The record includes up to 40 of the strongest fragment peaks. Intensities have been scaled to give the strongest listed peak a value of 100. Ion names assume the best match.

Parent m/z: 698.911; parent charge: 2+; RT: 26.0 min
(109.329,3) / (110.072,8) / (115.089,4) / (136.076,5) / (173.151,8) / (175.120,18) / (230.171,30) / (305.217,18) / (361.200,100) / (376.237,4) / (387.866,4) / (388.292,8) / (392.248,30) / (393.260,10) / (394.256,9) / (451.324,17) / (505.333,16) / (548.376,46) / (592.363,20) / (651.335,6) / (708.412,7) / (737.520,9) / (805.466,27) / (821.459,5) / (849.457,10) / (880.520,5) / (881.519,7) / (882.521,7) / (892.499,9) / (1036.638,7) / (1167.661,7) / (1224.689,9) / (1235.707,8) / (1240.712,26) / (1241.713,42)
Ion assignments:
451.324 y1 +K(tmtpro)
548.376 y2 +P
708.412 y3 +C(cam)
805.466 y4 +P
892.499 y5 +S
392.248 b1 +(tmtpro)-S
505.333 b2 +I
592.363 b3 +S
849.457 b5 +PC(cam)
821.459 a5
305.217 intact tag
Peptide: (tmtpro)-SISPC(cam)PK(tmtpro)
ID confidence: 99%
Modifications: a TMTpro tag on the N-terminus, carbamidomethylation on C5 and a TMTpro tag on K7
Chemical formula: C49[13C]14H107N11[15N]4O17S
Explained intensity: 37%
Backbone bonds with an ion: 6 of 6
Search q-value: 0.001
Protein: Serine/arginine repetitive matrix protein 2 (Srrm2, Q8BTI8)
Taxon: Mus musculus
Observed mass: 1395.807 Da

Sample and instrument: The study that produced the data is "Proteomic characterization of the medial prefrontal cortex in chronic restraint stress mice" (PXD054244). The biological material was derived from Mus musculus. Sample conditions: material: medial prefrontal cortex. Protease: trypsin. Which instrument? Orbitrap Fusion Lumos.